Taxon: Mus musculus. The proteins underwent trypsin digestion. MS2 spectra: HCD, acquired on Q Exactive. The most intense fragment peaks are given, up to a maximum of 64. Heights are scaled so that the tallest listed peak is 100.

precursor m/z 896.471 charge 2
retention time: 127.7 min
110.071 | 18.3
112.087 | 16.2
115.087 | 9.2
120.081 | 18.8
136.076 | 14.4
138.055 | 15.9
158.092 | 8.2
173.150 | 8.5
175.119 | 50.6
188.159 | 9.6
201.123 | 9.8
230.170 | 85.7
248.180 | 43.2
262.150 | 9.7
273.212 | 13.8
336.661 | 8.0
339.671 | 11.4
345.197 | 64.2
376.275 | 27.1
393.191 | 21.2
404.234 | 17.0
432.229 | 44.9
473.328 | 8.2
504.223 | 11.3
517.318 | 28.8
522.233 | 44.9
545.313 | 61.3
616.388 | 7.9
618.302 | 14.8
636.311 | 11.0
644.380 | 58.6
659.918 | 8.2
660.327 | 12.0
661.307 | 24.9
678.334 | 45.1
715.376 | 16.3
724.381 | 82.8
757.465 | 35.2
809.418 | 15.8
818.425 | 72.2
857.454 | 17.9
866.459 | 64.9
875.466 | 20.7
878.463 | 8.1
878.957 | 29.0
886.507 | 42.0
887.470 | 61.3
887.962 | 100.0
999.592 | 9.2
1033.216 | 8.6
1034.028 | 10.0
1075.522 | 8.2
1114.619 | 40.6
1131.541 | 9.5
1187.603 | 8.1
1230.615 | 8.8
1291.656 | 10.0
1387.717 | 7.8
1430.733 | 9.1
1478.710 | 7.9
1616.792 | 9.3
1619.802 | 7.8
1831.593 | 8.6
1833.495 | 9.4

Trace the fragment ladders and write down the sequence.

The precursor is at m/z 896.471, its charge is 2+, and its neutral mass is 1790.927 Da.

y ions, from the C-terminus, starting at water plus a proton (19.018):
y1 175.119: +156.101 = R
y2 262.150: +87.031 = S
y3 393.191: +131.041 = M
y4 522.233: +129.042 = E
y5 678.334: +156.101 = R
Last y -> MH+ (whole peptide): 1113.60 = an unassigned stretch

The b ladder begins at 1.007 (a proton) and is read from the N-terminus:
b1 345.197: +344.190 = D with the terminal +229.16
b2 432.229: +87.032 = S
b3 545.313: +113.084 = L/I
b4 644.380: +99.067 = V
b5 757.465: +113.085 = L/I
b6 886.507: +129.042 = E
b7 999.592: +113.085 = L/I
b8 1114.619: +115.027 = D

(tmt)-DSIVLELDREMSR is the matched peptide, and its calculated mass is 1790.940 Da. Telling L from I takes more than these masses.

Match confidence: fairly confident, 90%
Ions assigned: y1 at 175.119; y2 at 262.150; y3 at 393.191; y4 at 522.233; y5 at 678.334; y12^2+ at 724.381; b1 at 345.197; b2 at 432.229; b3 at 545.313; b4 at 644.380; b5 at 757.465; b6 at 886.507; b7 at 999.592; b8 at 1114.619; b12^2+ at 809.418; y1-17 at 158.092; y4-18 at 504.223; y5-18 at 660.327; y5-17 at 661.307; y9-17 at 1131.541; y10-17 at 1230.615; y12-17 at 1430.733; y12-18^2+ at 715.376; a2 at 404.234; a3 at 517.318; a4 at 616.388; p-18^2+ at 887.470; p-17^2+ at 887.962; int. SI at 201.123; Imm-R-17 at 112.087; intact tag at 230.170